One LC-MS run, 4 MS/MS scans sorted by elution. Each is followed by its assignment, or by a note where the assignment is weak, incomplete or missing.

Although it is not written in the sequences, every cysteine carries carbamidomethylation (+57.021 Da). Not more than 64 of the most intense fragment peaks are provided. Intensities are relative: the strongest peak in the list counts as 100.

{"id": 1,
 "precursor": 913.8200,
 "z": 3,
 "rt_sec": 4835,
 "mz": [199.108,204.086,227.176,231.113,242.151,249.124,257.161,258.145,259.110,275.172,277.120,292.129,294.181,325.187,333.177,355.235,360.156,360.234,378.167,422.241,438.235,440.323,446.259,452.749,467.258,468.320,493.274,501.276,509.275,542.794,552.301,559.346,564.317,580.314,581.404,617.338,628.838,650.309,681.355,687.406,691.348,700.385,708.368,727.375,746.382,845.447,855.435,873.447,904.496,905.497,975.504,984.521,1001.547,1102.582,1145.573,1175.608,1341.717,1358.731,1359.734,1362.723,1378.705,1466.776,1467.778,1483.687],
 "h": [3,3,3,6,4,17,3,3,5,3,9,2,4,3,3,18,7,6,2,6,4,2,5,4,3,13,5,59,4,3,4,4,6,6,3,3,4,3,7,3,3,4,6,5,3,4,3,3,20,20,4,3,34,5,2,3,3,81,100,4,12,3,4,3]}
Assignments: 275.17: y2; 438.24: y3; 509.28: y4; 580.31: y5; 708.37: y6; 904.50: y8; 452.75: y8^2; 1001.55: y9; 501.28: y9^2; 1102.58: y10; 1378.71: y12; 617.34: b11^2; 257.16: y2-18; 258.15: y2-17; 691.35: y6-17; 984.52: y9-17; 542.79: y10-18^2; 294.18: internal PPV; 325.19: internal PVQ; 360.16: internal EFT-18; 378.17: internal EFT; 422.24: internal PPVQ; 564.32: internal PPVQAA; 905.50: y8 13C
Sequences that fit:
1. VLVCVLAHHFGKEFTPPVQAAYQK	good
Mods: only the fixed ones
Precursor mass error: +0.6 ppm
Protein: Hemoglobin subunit beta (HBB, P68871)
Protein's organism: Homo sapiens
Neutral mass: 2738.438 Da

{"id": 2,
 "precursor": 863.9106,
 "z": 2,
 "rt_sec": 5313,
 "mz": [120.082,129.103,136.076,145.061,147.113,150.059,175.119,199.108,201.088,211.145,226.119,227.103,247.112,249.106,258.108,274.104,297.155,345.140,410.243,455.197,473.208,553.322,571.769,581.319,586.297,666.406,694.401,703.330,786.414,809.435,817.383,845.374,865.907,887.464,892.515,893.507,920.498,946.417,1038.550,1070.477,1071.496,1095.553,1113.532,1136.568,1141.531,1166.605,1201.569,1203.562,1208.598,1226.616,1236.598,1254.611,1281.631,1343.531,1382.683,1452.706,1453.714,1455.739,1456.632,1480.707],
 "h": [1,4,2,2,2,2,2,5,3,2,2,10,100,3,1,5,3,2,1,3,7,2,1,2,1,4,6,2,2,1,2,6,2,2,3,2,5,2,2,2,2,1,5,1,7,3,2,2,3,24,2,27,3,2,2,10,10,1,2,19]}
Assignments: 150.06: y1; 247.11: y2; 473.21: y4; 586.30: y5; 1038.55: y9; 1166.61: y11; 1281.63: y12; 1382.68: y13; 1453.71: y14; 145.06: b2; 274.10: b3; 345.14: b4; 845.37: b9; 1141.53: b12; 1254.61: b13; 1480.71: b15; 455.20: y4-18; 1236.60: b13-18; 817.38: a9; 1113.53: a12; 1226.62: a13; 1452.71: a15; 199.11: internal PE-28; 201.09: internal EA; 211.15: internal LP; 226.12: internal PQ; 227.10: internal PE; 258.11: internal GEA; 297.16: internal PQA; 410.24: internal PQAL
Sequences that fit:
1. SGEATDGARPQALPEPM	firm
Mods: none
Precursor mass error: +4.3 ppm
Protein: Chromogranin-A (CHGA, P10645)
Protein's organism: Homo sapiens
Neutral mass: 1725.807 Da

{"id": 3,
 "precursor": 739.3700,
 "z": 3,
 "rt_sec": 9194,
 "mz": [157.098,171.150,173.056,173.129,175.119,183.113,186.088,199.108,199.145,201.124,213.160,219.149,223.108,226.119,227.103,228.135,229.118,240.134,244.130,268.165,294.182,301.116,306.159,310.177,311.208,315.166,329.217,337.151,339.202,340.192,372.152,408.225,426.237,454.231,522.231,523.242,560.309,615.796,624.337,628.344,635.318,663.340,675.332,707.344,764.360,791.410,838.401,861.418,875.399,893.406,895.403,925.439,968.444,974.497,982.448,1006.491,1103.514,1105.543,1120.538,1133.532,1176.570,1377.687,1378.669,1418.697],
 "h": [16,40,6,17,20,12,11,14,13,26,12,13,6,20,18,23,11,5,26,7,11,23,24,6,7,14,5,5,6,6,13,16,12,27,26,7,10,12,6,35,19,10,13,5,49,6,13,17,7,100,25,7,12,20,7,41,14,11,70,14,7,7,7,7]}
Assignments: 175.12: y1; 306.16: y2; 522.23: y4; 635.32: y5; 764.36: y6; 893.41: y7; 1006.49: y8; 1120.54: y9; 1377.69: y12; 157.10: b1; 875.40: y7-18; 1103.51: y9-17; 226.12: internal VGS-18; 244.13: internal VGS; 315.17: internal SLN
Sequences that fit:
1. [+43.0058]-LPASLTGGVGSLNLEELSEMR	good
Mods: carbamylation on the N-terminus
Precursor mass error: -12.3 ppm
Protein: Protein OS-9 (OS9, Q13438)
Protein's organism: Homo sapiens
Neutral mass: 2215.088 Da

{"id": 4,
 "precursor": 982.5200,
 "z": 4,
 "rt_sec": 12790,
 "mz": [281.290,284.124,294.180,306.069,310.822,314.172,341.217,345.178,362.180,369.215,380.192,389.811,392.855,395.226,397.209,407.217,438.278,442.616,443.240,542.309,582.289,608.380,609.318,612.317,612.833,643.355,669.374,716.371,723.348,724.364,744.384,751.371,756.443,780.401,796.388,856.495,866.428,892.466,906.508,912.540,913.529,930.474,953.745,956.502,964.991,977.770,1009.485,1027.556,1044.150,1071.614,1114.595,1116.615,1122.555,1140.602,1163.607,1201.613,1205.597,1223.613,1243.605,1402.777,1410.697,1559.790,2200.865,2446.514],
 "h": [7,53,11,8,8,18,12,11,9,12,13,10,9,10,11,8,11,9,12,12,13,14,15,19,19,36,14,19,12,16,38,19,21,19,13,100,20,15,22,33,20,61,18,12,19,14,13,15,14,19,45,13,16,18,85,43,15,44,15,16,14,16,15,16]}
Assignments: 443.24: y4; 542.31: y5; 643.36: y6; 756.44: y7; 912.54: y9; 1027.56: y10; 1114.60: y11; 1201.61: y12; 1163.61: y23-17^2; 284.12: internal PAD; 397.21: internal IPAD
Sequences that fit:
1. [+43.0058]-SREFHRKYRIPADVDPLTITSSLSSDGVLTVNGPR	tentative
Neutral mass: 3926.051 Da

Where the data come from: Taxonomy: Homo sapiens. The sample: material: colon mucosa biopsy (sigmoid); clinical group: healthy control; method: nanoLC C18, Q Exactive Plus, positive DDA, label-free. Peptides were fragmented with HCD.